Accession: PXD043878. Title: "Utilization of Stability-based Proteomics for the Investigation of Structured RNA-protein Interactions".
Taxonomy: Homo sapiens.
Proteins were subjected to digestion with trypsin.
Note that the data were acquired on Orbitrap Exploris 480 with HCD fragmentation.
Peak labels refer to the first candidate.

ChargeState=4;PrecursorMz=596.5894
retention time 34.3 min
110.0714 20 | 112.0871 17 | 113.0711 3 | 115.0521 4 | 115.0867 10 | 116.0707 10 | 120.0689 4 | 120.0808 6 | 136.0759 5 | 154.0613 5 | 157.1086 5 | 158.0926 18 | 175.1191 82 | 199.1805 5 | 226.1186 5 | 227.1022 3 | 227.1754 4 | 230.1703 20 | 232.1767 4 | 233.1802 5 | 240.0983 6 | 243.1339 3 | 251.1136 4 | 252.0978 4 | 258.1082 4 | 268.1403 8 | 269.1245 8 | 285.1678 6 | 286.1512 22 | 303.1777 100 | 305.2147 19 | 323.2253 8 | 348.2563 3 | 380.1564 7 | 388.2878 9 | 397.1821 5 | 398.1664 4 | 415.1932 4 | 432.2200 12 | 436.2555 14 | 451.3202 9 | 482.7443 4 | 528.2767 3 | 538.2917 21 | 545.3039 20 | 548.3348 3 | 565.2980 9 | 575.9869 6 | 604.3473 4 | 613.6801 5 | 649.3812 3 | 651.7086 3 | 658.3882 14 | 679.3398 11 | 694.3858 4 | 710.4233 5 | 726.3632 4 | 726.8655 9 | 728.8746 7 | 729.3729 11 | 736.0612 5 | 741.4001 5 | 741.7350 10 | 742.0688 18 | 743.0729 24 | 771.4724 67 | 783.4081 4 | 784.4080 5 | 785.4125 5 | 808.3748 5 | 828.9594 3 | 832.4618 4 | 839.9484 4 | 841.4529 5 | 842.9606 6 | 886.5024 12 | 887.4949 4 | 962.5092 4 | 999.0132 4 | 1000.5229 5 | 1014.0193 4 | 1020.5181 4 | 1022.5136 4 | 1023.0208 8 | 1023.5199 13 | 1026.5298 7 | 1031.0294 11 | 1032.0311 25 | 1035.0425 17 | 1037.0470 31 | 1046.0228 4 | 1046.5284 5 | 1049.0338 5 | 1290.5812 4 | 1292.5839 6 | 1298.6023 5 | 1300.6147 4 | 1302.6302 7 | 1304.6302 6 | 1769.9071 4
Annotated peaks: 175.1191 (y1), 303.1777 (y2), 432.2200 (y3), 545.3039 (y4), 658.3882 (y5), 771.4724 (y6), 886.5024 (y7), 710.4233 (y9 2+), 436.2555 (b1), 565.2980 (b2), 679.3398 (b3), 482.7443 (b5 2+), 538.2917 (b8 3+), 575.9869 (b9 3+), 613.6801 (b10 3+), 694.3858 (b12 3+), 157.1086 (y1-H2O), 158.0926 (y1-NH3), 285.1678 (y2-H2O), 286.1512 (y2-NH3), 415.1932 (y3-NH3), 528.2767 (y4-NH3), 199.1805 (LI-CO internal), 227.1754 (LI internal), 240.0983 (EQ-H2O internal), 243.1339 (IE internal), 258.1082 (EQ internal), 548.3348 (K(+304.21)D internal), 649.3812 (TK(+304.21)D internal), 112.0871 (imm R-NH3), 305.2147 (whole tag)
Best hit: (+304.21)-MENERTK(+304.21)DLIIEQR (confidence 99%)
PTMs: a TMTpro tag on the N-terminus and a TMTpro tag on K7 | Calculated monoisotopic mass: 2382.3186 Da | Explained intensity: 50% | Measured neutral mass: 2382.328 Da